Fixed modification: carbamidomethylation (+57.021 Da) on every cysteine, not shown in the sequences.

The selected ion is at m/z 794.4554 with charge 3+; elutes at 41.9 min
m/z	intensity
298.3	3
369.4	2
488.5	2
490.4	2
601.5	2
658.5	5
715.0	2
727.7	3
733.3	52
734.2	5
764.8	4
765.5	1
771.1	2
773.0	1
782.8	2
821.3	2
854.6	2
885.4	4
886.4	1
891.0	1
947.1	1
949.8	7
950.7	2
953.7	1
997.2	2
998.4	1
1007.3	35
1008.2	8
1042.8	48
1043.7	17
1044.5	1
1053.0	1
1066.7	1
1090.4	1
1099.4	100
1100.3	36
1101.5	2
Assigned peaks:
  298.3 b3
  658.5 y11(2+)
  715.0 y12(2+)
  733.3 y19(3+)
  764.8 y13(2+)
  771.1 y20(3+)
  854.6 b8
  885.4 y15(2+)
  949.8 y16(2+)
  997.2 b18(2+)
  1007.3 y17(2+)
  1042.8 y18(2+)
  1066.7 b10
  1099.4 y19(2+)
Potential peptides:
* AILADEQLVLNIIKDELTEIK - 99%
Chemical formula: C107H185N25O35; Monoisotopic mass: 2380.3465 Da; Mass error: -0.9 ppm; Intensity explained: 74%; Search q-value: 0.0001; Protein: DNA gyrase subunit A (gyrA, A0AAC9QRL4); Residues: 465-485; Organism: Eubacterium limosum

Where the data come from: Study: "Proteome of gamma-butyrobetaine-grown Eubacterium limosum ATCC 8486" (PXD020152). Origin (species): Eubacterium limosum. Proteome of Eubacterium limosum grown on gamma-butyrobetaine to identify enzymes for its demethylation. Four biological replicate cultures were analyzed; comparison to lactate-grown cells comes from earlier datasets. The protein sample was treated with trypsin for digestion. Run on Orbitrap Fusion. MS2 resolution: low (0.5 m/z tolerance).